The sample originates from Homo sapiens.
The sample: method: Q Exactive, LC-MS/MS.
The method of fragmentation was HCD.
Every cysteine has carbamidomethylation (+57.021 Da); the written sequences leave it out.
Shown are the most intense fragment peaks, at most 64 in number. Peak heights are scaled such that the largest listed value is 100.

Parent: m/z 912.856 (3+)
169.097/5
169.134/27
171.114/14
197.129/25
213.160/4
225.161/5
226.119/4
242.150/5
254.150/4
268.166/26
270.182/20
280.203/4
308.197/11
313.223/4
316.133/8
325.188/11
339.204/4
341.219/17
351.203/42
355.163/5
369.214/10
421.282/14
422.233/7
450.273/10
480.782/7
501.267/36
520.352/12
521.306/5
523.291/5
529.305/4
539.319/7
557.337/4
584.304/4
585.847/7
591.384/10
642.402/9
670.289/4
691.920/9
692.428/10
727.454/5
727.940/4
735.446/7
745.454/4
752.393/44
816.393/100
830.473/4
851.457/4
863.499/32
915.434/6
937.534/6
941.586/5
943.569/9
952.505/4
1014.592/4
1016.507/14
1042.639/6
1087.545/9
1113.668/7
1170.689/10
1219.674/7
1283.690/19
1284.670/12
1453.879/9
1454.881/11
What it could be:
* VAVAPTPVQPPIIVAPVATVPAM(ox)PQEK, probability 90%
Chemical formula: C126H210N30O35S
Share of listed intensity explained: 64%
Cleavages seen: 12 of 26
Species: Homo sapiens
Measured neutral mass: 2735.546 Da
Residues whose order the peaks leave open: V1-A2, P5-T6, P7-V8, P10-I12, I13-A15, P16-V17, T19-V20, P21-M23, P24-K27
Ion assignments:
171.114  b2
242.150  internal-AVA
268.166  internal-VAP
270.182  b3
308.197  internal-PPI
313.223  a4
316.133  internal-PAM(ox)
325.188  internal-PVQ
339.204  internal-AVAP
341.219  b4
355.163  internal-PQE
369.214  internal-VAPT
421.282  internal-PPII
501.267  y4
520.352  internal-PPIIV
521.306  b6-H2O
523.291  internal-PTPVQ
539.319  b6
584.304  y5-CH4SO
591.384  internal-PPIIVA
670.289  internal-PAM(ox)PQE
735.446  b8
752.393  y7-CH4SO
816.393  y7
863.499  b9
937.534  y18(2+)
952.505  y9-CH4SO
1016.507  y9
1087.545  y10
1170.689  b12
1219.674  y12-CH4SO
1453.879  b15
1454.881  b15 M+1